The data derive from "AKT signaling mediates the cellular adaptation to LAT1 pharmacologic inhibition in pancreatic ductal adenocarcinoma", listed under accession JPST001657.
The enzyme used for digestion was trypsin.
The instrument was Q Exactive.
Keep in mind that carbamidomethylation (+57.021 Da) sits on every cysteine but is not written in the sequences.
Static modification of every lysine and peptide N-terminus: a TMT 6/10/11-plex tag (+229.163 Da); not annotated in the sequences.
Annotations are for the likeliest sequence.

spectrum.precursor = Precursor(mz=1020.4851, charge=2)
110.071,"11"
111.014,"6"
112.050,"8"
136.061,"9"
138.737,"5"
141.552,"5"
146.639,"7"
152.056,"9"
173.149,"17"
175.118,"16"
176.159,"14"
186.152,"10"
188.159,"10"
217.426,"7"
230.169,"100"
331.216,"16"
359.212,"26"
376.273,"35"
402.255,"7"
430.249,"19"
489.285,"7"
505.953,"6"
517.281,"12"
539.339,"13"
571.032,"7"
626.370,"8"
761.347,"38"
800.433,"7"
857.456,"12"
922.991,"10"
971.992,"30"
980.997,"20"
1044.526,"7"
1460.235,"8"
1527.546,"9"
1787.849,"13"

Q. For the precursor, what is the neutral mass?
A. Mass (neutral) 2038.956 Da, computed as (m/z − 1.00728) × 2.

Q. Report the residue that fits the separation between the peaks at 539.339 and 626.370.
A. The two peaks differ by 87.031; this matches serine (S), residue mass 87.032.

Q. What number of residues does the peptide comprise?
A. A total of 15 residues.

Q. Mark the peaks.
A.
intact tag 230.169
a1 331.216
b1 359.212
y1 376.273
a2 402.255
b2 430.249
a3 489.285
b3 517.281
y2 539.339
y3 626.370
b5 761.347
y5 800.433
y6 857.456

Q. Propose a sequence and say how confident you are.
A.
1) EASEDAS(ph)ALGSSSYK: 99%

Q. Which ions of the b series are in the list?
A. b1, b2, b3 and b5.

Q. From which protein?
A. Probable RNA-binding protein 19 (RBM19, Q9Y4C8), residues 483 to 497.

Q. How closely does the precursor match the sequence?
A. Error in ppm: +2.7 (calculated m/z 1020.4824).